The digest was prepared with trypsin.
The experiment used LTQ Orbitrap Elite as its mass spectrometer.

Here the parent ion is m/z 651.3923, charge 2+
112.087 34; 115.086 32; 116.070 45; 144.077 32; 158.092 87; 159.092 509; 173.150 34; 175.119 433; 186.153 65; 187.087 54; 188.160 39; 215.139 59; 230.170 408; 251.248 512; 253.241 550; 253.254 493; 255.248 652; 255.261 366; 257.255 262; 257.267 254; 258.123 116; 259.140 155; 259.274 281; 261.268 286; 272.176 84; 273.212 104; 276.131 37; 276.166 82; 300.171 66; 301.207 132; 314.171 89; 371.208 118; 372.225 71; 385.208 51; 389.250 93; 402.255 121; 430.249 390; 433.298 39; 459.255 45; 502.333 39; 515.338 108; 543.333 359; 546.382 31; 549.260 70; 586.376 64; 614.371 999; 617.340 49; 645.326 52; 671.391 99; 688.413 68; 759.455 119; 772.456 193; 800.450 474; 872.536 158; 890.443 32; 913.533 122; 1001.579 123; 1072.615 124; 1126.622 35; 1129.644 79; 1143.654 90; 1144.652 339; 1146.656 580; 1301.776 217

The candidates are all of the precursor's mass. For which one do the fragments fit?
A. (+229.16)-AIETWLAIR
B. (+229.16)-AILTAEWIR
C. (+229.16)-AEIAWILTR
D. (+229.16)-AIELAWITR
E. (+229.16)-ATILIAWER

(+229.16)-AEIAWILTR, labeled C. b and y ions matched in the spectrum: 5 for A, 3 for B, 14 for C, 8 for D and 5 for E.

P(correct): 0.99
Assignments: 112.09 is immonium R-NH3 | 158.09 is y1-NH3 | 159.09 is immonium W | 175.12 is y1 | 215.14 is int(LT) | 230.17 is cleaved tag | 258.12 is int(AW) | 259.14 is y2-NH3 | 272.18 is int(WI-CO) | 273.21 is a1 | 276.17 is y2 | 300.17 is int(WI) | 301.21 is b1 | 314.17 is int(EIA) | 371.21 is int(IAW) | 372.23 is y3-NH3 | 389.25 is y3 | 402.26 is a2 | 430.25 is b2 | 502.33 is y4 | 515.34 is a3 | 543.33 is b3 | 586.38 is a4 | 614.37 is b4 | 671.39 is y5-NH3 | 688.41 is y5 | 759.46 is y6 | 772.46 is a5 | 800.45 is b5 | 872.54 is y7 | 913.53 is b6 | 1001.58 is y8 | 1301.78 is p